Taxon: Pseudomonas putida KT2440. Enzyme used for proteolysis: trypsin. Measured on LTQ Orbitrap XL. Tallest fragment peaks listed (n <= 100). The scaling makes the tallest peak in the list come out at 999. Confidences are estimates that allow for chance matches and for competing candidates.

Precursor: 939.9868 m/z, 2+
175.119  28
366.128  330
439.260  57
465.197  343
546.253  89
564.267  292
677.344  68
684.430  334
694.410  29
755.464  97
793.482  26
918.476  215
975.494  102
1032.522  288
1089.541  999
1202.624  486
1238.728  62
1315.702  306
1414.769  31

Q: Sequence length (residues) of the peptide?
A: It has 19 residues.

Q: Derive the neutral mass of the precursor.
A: 1877.959 Da, found by subtracting 1.00728 from the m/z and multiplying the difference by 2.

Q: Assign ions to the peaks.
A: [(175.119, "y1 +R"), (918.476, "y9"), (975.494, "y10 +G"), (1032.522, "y11 +G"), (1089.541, "y12 +G"), (1202.624, "y13 +I"), (1315.702, "y14 +I"), (1414.769, "y15 +V"), (366.128, "b3 +SYD"), (465.197, "b4 +V"), (564.267, "b5 +V"), (677.344, "b6 +I"), (546.253, "b5-H2O")]

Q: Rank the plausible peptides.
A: SYDVVIIGGGPGGYNAAIR
Confidence: 0.99

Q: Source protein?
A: Dihydrolipoyl dehydrogenase 3 (lpd3, P31046), residues 3 to 21; it is shared, with other genes numbering 9.

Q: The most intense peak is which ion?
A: The m/z 1089.541 peak is y12, meaning the last 12 residues (GGGPGGYNAAIR), charge 1+.